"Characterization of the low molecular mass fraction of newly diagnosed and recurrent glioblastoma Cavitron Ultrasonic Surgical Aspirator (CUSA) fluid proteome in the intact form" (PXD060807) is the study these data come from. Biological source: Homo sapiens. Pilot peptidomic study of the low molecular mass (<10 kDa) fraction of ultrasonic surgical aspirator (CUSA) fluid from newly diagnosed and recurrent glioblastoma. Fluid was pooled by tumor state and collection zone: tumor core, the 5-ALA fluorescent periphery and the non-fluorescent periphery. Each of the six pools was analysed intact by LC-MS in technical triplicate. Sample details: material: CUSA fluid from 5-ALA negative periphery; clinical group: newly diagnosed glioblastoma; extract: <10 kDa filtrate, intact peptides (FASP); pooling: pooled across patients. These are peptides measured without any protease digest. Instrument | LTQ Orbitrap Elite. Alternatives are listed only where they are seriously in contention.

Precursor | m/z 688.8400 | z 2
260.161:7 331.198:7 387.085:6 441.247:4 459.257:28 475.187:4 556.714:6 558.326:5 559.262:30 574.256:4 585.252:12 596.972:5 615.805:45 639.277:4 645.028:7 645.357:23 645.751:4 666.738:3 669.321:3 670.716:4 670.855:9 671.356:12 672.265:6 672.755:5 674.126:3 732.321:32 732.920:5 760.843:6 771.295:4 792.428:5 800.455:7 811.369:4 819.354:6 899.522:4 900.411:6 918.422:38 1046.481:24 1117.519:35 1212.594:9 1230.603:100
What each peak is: y2 260.161 | y3 331.198 | y4 459.257 | y5 558.326 | y6 645.357 | y7 792.428 | b6 585.252 | b7 732.321 | b8 819.354 | b9 918.422 | b10 1046.481 | b11 1117.519 | b12 1230.603 | y4-H2O 441.247 | b9-H2O 900.411 | b12-H2O 1212.594
First choice: DPGSDLFSVQALQ, 0.99
Intensity explained: 64%; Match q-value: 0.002; Precursor neutral mass: 1375.665 Da; Order not shown by the fragments: D1-L6